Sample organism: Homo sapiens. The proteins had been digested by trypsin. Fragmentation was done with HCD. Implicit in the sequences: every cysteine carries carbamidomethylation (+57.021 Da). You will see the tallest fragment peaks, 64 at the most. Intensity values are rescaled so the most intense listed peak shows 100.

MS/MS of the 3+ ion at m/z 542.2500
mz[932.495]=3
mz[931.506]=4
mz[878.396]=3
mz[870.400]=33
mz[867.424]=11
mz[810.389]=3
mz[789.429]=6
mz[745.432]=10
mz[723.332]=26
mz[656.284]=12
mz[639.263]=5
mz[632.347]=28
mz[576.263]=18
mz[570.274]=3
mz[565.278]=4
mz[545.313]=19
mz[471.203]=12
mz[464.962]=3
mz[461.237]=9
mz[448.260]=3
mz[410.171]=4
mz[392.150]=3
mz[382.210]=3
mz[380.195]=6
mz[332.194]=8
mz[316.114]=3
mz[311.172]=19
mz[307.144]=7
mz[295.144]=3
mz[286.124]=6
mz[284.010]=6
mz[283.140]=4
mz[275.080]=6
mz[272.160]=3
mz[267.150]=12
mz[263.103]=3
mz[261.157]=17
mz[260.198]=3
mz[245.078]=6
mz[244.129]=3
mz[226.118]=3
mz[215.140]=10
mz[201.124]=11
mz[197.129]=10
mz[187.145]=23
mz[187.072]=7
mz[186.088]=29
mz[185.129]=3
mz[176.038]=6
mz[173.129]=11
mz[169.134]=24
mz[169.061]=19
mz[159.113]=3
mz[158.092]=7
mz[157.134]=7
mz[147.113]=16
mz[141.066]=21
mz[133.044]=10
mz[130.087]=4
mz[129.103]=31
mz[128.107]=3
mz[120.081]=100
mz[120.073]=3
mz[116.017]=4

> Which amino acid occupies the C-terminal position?
The residue is lysine (K).

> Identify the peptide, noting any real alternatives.
- ANPVNCVFFDEANK - fairly confident

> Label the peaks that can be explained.
120.08 imm F | 129.10 y1-H2O | 130.09 y1-NH3 | 133.04 imm C(cam) | 147.11 y1 | 158.09 a2 | 169.06 b2-NH3 | 169.13 int(PV-CO) | 186.09 b2 | 197.13 int(PV) | 244.13 y2-NH3 | 245.08 int(DE) | 261.16 y2 | 263.10 int(FD) | 267.15 int(FF-CO) | 275.08 int(NC) | 283.14 b3 | 295.14 int(FF) | 311.17 int(NPV) | 316.11 int(DEA) | 332.19 y3 | 382.21 b4 | 392.15 int(FDE) | 410.17 int(FFD) | 461.24 y4 | 471.20 int(PVNC) | 570.27 int(PVNCV) | 576.26 y5 | 639.26 b6-NH3 | 656.28 b6 | 723.33 y6 | 870.40 y7

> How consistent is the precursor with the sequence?
The calculated m/z is 542.2523, so the error is -4.3 ppm.

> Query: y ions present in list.
y1, y2, y3, y4, y5, y6 and y7.

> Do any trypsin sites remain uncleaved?
No missed cleavages.

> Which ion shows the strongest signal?
That peak, m/z 120.081, is imm F: the immonium ion of phenylalanine.